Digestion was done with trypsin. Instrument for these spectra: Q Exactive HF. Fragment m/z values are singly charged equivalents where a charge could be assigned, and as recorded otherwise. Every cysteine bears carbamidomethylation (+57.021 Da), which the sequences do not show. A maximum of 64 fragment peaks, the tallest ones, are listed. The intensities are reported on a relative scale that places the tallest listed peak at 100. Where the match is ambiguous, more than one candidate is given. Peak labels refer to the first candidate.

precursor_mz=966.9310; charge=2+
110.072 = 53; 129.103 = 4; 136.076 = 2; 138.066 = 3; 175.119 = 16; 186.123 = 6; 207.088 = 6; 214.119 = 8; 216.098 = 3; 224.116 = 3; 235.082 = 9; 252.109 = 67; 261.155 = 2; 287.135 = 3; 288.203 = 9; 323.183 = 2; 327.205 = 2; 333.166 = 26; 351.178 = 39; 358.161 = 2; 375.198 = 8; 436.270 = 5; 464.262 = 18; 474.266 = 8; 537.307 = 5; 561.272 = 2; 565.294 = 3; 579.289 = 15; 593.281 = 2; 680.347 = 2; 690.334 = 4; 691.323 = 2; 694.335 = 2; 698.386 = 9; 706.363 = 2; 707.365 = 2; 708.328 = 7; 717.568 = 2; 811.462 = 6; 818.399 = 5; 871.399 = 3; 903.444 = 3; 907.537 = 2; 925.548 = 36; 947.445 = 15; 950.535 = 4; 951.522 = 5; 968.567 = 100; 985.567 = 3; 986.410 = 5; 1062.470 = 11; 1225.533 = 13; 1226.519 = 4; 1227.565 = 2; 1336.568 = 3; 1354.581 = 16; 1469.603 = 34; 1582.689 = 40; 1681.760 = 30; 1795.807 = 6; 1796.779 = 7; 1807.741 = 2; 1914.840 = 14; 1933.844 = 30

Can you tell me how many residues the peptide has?
Number of residues: 16.

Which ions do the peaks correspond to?
175.119 (y1), 375.198 (y3), 474.266 (y4), 690.334 (y6), 818.399 (y7), 947.445 (y8), 1062.470 (y9), 1225.533 (y10), 1354.581 (y11), 1469.603 (y12), 1582.689 (y13), 1681.760 (y14), 1795.807 (y15), 252.109 (b2), 351.178 (b3), 464.262 (b4), 579.289 (b5), 708.328 (b6), 871.399 (b7), 986.410 (b8), 287.135 (y2-17), 1336.568 (y11-18), 235.082 (b2-17), 333.166 (b3-18), 561.272 (b5-18), 224.116 (a2), 323.183 (a3), 436.270 (a4), 186.123 (int(NV-28)), 214.119 (int(NV)), 216.098 (int(QS)), 327.205 (int(NVI)), 358.161 (int(IDE)), 110.072 (H immonium), 136.076 (Y immonium)

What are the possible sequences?
HNVIDEYDEQSEVAER - firm